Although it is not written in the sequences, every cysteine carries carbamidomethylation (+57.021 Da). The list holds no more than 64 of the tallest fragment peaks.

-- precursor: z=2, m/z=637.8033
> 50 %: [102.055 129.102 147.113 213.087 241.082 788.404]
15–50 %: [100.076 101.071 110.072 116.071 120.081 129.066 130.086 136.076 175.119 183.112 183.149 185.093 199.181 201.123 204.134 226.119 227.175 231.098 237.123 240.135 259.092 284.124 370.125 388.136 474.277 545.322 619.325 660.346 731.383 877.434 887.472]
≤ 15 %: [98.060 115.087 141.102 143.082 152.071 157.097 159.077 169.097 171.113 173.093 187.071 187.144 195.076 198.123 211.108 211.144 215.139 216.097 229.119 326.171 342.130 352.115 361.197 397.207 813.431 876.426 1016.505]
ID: EEEVGADALWR
Confidence: 0.99
Calculated mass: 1273.5939 Da
Precursor error: -1.4 ppm
Explained intensity: 34%
Bond coverage: 9 of 10
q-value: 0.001
Protein's organism: Taeniopygia guttata
Observed mass: 1273.592 Da
Order not shown by the fragments: none
Peaks accounted for:
y1: 175.119
y2: 361.197
y3: 474.277
y4: 545.322
y5: 660.346
y6: 731.383
y7: 788.404
y8: 887.472
y9: 1016.505
b2: 259.092
b3: 388.136
b2-H2O: 241.082
b3-H2O: 370.125
a1: 102.055
a2: 231.098

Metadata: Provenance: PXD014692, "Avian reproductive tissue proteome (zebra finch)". The sample material stems from Taeniopygia guttata. Digestion: trypsin. Recorded with HCD fragmentation (instrument: Q Exactive).